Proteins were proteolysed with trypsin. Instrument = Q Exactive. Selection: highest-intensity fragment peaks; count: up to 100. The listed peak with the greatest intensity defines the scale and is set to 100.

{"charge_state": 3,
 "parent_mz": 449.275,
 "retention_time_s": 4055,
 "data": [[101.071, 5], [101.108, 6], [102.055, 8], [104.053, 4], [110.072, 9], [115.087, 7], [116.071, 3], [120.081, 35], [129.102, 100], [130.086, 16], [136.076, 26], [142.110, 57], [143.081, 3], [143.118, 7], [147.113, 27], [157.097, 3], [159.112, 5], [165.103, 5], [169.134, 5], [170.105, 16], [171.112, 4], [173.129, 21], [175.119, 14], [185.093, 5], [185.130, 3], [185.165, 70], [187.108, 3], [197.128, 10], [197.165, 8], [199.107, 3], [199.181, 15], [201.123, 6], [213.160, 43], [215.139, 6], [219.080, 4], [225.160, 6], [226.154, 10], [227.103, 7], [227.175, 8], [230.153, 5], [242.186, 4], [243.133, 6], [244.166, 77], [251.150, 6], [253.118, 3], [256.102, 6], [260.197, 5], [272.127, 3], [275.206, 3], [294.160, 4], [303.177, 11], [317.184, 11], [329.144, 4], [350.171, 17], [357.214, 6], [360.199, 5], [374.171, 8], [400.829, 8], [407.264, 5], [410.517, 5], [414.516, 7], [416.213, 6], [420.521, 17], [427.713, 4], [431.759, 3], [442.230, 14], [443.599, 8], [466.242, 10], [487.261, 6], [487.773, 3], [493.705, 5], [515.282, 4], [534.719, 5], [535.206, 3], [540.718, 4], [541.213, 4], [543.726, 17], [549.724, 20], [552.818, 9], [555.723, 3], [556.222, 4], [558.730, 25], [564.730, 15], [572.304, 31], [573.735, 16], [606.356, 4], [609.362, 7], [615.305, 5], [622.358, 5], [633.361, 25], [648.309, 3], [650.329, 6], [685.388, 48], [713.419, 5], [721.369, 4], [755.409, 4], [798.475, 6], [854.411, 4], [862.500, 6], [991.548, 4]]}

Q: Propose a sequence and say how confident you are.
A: KLLETKPEFLK [very high, 99%]

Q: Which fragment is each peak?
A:
101.11  a(1)
102.06  imm. E
120.08  imm. F
129.10  y(1)-H2O
130.09  y(1)-NH3
147.11  y(1)
169.13  b(3)-H2O(2+)
225.16  b(2)-NH3
242.19  b(2)
260.20  y(2)
317.18  y(5)(2+)
407.26  y(3)
431.76  y(7)(2+)
443.60  p-NH3(3+)
552.82  y(9)(2+)
609.36  y(10)(2+)
633.36  y(5)
862.50  y(7)
991.55  y(8)

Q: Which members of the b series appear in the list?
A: b2.

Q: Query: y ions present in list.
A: y1, y2, y3, y5, y7, y8, y9 and y10.